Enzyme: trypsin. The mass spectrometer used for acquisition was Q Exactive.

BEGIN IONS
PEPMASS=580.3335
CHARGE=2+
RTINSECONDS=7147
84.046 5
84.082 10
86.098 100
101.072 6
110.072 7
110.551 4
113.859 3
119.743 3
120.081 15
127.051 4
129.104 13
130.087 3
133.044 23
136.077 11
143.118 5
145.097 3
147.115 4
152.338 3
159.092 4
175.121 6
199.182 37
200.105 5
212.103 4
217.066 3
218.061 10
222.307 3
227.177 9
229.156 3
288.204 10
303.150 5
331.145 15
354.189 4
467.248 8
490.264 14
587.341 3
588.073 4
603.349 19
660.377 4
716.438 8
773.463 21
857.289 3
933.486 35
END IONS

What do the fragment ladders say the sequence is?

The 2+ precursor at m/z 580.3335 corresponds to a neutral mass of 1158.652 Da.

y series, C-terminal end first, starting from the mass of water plus a proton (19.018):
y2 288.204: +269.186 = maybe L/I + R; order not shown
y4 490.264: +202.060 = maybe A + M, or D + S; order not shown
y5 603.349: +113.085 = L/I
y6 716.438: +113.089 = L/I
y7 773.463: +57.025 = G
y8 933.486: +160.023 = C(+57.02)
From the last y ion up to MH+: 226.17 = tentatively L/I + L/I

Result: {226.17}C[Carbamidomethyl]GLL{202.060}{269.186}, incomplete where a mass is shown. L is written for L/I.

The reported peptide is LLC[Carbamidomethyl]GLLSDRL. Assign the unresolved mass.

Gap 226.17 -> LL (226.168)
Gap 202.060 -> SD (202.059)
Gap 269.186 -> RL (269.185)
Its calculated mass is 1158.643 Da, and the precursor gives 1158.652.

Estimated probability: 99%
Matched peaks: L/I immonium at 86.10 | C(cam) immonium at 133.04 | a2 at 199.18 | int C[Carbamidomethyl]G at 218.06 | b2 at 227.18 | y2 at 288.20 | int LC[Carbamidomethyl]G at 331.15 | y8++ at 467.25 | y4 at 490.26 | y5 at 603.35 | y6 at 716.44 | y7 at 773.46 | y8 at 933.49